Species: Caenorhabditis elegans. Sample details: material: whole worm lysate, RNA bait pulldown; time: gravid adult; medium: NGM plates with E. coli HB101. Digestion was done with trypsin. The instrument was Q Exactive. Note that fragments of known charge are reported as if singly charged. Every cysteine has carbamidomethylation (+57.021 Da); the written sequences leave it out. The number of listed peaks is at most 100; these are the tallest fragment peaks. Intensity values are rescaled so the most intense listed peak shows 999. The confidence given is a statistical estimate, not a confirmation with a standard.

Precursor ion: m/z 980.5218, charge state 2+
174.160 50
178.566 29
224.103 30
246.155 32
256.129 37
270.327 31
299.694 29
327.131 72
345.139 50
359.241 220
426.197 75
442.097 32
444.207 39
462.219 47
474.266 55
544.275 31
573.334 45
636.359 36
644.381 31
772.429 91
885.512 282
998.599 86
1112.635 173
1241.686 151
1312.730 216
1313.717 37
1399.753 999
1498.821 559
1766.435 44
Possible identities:
* TSSSVVSAENIIQAVDIAR (0.99)
Formula: C82H142N24O31; Monoisotopic mass: 1959.0273 Da; Error: +0.9 ppm; Share of listed intensity explained: 85%; Bond coverage: 13 of 18; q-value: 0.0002; Protein: Small-subunit processome Utp12 domain-containing protein (CELE_F13H8.2, Q19433); Residues: 746-764; Species: Caenorhabditis elegans; Observed mass: 1959.029 Da; Residues whose order the peaks leave open: T1-V5, A18-R19
Peak labels:
246.155  y2
345.139  b4-H2O
359.241  y3
444.207  b5-H2O
462.219  b5
474.266  y4
573.334  y5
644.381  y6
772.429  y7
885.512  y8
998.599  y9
1112.635  y10
1241.686  y11
1312.730  y12
1399.753  y13
1498.821  y14